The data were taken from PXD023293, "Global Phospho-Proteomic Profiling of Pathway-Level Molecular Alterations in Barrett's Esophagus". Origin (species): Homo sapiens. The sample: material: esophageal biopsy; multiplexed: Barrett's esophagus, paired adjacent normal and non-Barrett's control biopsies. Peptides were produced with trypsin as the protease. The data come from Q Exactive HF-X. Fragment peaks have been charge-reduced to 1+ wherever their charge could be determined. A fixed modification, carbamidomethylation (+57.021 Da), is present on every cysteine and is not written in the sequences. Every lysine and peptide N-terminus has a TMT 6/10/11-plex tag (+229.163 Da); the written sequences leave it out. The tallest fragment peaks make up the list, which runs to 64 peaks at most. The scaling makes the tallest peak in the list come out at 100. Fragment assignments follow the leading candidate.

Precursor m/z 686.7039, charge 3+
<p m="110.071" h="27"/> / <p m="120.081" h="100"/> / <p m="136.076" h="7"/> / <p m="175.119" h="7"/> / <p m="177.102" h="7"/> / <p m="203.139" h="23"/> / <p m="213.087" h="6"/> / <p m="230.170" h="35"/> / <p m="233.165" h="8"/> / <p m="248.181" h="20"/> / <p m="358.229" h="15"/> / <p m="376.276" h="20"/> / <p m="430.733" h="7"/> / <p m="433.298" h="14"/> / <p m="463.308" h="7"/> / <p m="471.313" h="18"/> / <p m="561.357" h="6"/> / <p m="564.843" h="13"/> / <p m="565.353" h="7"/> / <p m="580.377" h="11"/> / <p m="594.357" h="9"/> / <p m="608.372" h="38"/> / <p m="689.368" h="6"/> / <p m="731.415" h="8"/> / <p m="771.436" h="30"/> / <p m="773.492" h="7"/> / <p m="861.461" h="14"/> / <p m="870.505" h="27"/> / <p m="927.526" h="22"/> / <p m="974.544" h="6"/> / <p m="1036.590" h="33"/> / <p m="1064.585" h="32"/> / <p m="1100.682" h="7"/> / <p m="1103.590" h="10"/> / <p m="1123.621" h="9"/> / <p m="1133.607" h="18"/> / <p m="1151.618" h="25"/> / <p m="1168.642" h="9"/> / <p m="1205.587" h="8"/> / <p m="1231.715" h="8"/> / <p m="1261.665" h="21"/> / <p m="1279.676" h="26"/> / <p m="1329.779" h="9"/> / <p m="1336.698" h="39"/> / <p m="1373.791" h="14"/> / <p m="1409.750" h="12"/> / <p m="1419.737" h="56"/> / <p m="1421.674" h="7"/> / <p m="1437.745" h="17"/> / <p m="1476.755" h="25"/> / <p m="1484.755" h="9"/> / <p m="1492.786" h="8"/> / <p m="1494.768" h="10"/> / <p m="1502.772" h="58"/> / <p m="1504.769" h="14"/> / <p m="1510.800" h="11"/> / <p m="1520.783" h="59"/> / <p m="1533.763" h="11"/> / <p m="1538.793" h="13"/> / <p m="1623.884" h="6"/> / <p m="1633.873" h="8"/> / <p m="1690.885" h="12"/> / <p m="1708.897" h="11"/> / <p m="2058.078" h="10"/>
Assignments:
- 203.139: y2+
- 358.229: b1+
- 471.313: b2+
- 608.372: b3+
- 771.436: b4+
- 870.505: b5+
- 927.526: b6+
- 1064.585: b7+
- 1151.618: b8+
- 1279.676: b9+
- 1336.698: b10+
- 1437.745: b11+
- 1538.793: b12+
- 1708.897: b14+
- 1133.607: b8-H2O+
- 1261.665: b9-H2O+
- 1419.737: b11-H2O+
- 1520.783: b12-H2O+
- 1633.873: b13-H2O+
- 1690.885: b14-H2O+
- 580.377: a3+
- 1036.590: a7+
- 1123.621: a8+
- 1409.750: a11+
- 1510.800: a12+
- 110.071: imm H
- 120.081: imm F
- 136.076: imm Y
- 230.170: intact tag
Leading candidate: QLHYVGHSQGTTIGFIA 0.99
Modifications: only the fixed ones; Elemental formula: C91[13C]4H145N24[15N]O26; Calculated mass: 2057.0897 Da; Precursor error: +0.1 ppm; Explained intensity: 66%; Backbone bonds with an ion: 14 of 16; Organism: Homo sapiens; Precursor neutral mass: 2057.090 Da; Specificity: one end was not made by the enzyme